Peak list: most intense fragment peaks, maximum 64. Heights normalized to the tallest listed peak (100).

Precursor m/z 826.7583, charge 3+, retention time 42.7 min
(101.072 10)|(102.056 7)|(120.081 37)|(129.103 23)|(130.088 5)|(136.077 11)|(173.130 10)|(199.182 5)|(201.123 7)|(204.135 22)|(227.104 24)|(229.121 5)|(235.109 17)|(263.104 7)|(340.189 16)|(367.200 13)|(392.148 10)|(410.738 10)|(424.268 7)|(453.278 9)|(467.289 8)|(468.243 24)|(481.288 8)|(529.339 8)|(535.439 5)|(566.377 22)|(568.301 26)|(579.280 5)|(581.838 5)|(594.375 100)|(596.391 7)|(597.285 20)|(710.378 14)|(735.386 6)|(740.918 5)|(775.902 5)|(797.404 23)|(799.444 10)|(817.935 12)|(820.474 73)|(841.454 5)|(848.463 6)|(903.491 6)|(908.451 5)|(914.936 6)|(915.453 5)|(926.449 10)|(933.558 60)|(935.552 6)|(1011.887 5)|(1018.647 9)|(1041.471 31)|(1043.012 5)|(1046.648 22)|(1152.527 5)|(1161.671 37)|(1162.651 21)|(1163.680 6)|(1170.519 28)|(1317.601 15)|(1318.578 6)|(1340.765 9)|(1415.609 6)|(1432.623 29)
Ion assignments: 594.375 is b6 | 820.474 is b8 | 933.558 is b9 | 120.081 is Imm-F | 1161.671 is b11 | 1041.471 is y9 | 1432.623 is y12 | 1170.519 is y10 | 568.301 is internal PELID | 227.104 is internal PE | 468.243 is y4 | 129.103 is y1-H2O | 797.404 is y7 | 566.377 is a6 | 204.135 is y2 | 1046.648 is b10 | 597.285 is y5 | 235.109 is internal DF-CO | 340.189 is internal IPE | 1317.601 is y11 | 710.378 is y6 | 367.200 is y3 | 136.077 is Imm-Y | 926.449 is y8 | 410.738 is b8^2 | 173.130 is internal SL-CO | 392.148 is internal DFE | 1018.647 is a10 | 481.288 is b5 | 467.289 is b9^2 | 424.268 is b4 | 102.056 is Imm-E | 263.104 is internal DF | 201.123 is internal SL | 1415.609 is y12-NH3 | 229.121 is internal ID | 579.280 is y5-H2O | 130.088 is y1-NH3 | 908.451 is y8-H2O | 1152.527 is y10-H2O
Proposed peptides:
* RGPIGIPELIDFEDESLETYGK (confidence 99%)
Precursor mass error: +8.3 ppm
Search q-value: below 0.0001
Stretches of unproven order: R1-I4, P7-E8, G21-K22

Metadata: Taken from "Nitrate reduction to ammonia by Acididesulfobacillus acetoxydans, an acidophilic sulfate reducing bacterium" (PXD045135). The specimen is from Acididesulfobacillus acetoxydans. Experimental condition: strain: DSM 29876; material: cells; medium: anoxic basal medium with glycerol and yeast extract; time: mid-exponential phase; treatment: sulfate as electron acceptor (20 mM sulfate). Proteins were proteolysed with trypsin. Instrument = Orbitrap Exploris 480; fragmentation = HCD.